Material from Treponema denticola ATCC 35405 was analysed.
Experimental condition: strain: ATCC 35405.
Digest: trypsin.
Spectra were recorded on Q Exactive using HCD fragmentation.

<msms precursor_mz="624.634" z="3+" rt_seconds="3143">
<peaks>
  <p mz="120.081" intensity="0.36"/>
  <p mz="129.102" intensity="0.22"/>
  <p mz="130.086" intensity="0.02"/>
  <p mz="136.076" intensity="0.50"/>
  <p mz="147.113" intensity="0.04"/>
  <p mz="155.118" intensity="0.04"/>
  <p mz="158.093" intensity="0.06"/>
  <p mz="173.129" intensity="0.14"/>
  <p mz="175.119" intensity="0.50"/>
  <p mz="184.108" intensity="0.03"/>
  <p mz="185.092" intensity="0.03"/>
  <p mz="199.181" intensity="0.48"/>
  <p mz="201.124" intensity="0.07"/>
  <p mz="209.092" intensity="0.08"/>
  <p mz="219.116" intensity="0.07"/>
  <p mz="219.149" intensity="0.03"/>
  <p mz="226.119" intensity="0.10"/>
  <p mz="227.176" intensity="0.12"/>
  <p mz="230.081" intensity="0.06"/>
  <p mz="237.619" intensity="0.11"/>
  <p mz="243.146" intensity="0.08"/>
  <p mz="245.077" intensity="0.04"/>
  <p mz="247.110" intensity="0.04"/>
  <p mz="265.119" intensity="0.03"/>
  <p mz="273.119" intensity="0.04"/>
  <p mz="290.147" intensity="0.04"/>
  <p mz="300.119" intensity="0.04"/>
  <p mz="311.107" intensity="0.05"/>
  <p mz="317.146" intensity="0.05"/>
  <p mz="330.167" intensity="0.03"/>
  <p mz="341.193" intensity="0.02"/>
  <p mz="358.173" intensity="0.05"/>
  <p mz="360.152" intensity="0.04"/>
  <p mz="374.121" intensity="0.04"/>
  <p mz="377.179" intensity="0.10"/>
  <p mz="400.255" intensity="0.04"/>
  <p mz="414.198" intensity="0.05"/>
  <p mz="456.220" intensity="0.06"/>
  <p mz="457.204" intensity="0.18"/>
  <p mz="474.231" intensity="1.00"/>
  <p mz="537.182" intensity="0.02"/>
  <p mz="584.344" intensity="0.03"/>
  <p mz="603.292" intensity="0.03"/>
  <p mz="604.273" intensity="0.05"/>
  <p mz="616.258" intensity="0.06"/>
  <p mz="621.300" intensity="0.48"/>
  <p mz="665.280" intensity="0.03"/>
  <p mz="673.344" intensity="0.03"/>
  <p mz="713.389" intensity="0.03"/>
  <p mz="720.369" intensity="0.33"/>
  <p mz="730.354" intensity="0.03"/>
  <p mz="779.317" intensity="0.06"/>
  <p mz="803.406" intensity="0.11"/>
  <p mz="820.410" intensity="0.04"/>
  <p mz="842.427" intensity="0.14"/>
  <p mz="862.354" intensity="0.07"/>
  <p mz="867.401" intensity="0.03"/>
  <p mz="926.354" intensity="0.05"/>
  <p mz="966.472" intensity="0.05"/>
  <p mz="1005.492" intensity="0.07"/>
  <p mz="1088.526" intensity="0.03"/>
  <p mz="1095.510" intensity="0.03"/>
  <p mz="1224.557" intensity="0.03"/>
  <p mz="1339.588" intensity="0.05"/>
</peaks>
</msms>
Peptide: LINKDEEYM(+15.99)VFPSDR
Confidence in the match: 99%
Molecular formula: C82H126N20O28S
Intensity explained: 80%
Bonds covered: 11 of 14
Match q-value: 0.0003
From protein: Conserved domain protein (TDE_1664, Q73M46)
Protein's organism: Treponema denticola
Precursor neutral mass: 1870.880 Da
Order taken from the database: N3-D5
Explained peaks:
474.231: y4
175.119: y1
136.076: Imm-Y
199.181: a2
621.300: y5
120.081: Imm-F
720.369: y6
457.204: y4-NH3
842.427: b7
227.176: b2
237.619: y4^2+
803.406: y7-CH4SO
377.179: y3
243.146: int NK
1005.492: b8
219.116: int M(+15.99)V-CO
158.093: y1-NH3
456.220: y4-H2O
604.273: y5-NH3
1339.588: y11-CH4SO
358.173: int NKD
966.472: y8-CH4SO
311.107: int YM(+15.99)
300.119: int PSD
273.119: y2-NH3
374.121: int DEE
290.147: y2
245.077: int DE
247.110: int M(+15.99)V
360.152: y3-NH3
584.344: b5
1224.557: y10-CH4SO
185.092: int PS
1088.526: b9-CH4SO
603.292: y5-H2O
1095.510: y9-CH4SO
713.389: b6
867.401: y7
537.182: int DEEY